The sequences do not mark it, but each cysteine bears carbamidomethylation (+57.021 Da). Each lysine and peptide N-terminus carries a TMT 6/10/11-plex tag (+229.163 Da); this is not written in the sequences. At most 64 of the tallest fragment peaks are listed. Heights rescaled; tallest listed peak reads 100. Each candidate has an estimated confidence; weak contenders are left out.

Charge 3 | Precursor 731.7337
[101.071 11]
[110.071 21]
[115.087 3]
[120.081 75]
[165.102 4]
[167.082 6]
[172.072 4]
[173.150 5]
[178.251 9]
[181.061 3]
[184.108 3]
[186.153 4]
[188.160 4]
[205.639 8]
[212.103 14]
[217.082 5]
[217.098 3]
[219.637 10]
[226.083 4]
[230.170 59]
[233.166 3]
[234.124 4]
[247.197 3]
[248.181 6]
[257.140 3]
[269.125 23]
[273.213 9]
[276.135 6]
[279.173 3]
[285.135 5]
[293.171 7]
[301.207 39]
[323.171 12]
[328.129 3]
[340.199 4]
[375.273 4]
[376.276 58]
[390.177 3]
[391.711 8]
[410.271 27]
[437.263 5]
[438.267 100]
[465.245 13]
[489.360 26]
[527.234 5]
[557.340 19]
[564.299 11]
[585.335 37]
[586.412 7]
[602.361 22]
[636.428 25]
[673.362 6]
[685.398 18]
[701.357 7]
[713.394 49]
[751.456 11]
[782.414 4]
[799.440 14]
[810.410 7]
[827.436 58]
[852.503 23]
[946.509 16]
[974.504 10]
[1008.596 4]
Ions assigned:
376.28: y1
489.36: y2
636.43: y3
751.46: y4
852.50: y5
1008.60: y7
301.21: b1
438.27: b2
219.64: b2++
585.34: b3
293.17: b3++
713.39: b4
827.44: b5
974.50: b6
810.41: b5-NH3
273.21: a1
410.27: a2
557.34: a3
685.40: a4
799.44: a5
946.51: a6
172.07: int NG
184.11: int PN-CO
212.10: int PN
217.08: int TD
257.14: int HF-CO
269.13: int PNG
276.14: int FQ
285.14: int HF
390.18: int FQN
527.23: int HFQN
101.07: imm Q
110.07: imm H
120.08: imm F
230.17: whole tag
Peptide: AHFQNFPNGVTDFIK
P(correct): 99%
Modified residues: only the fixed ones; Calculated monoisotopic mass: 2192.1784 Da; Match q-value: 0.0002; From protein: Transportin-1 (TNPO1, Q92973); Protein positions: 86-100; Taxon: Homo sapiens; Neutral mass: 2192.179 Da; Order not shown by the fragments: P7-N8, G9-V10

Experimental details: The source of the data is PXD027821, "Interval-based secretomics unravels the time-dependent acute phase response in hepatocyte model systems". The sample derives from Homo sapiens. The sample: material: secretome (cell culture supernatant). Proteins were digested with trypsin. Instrument | Q Exactive.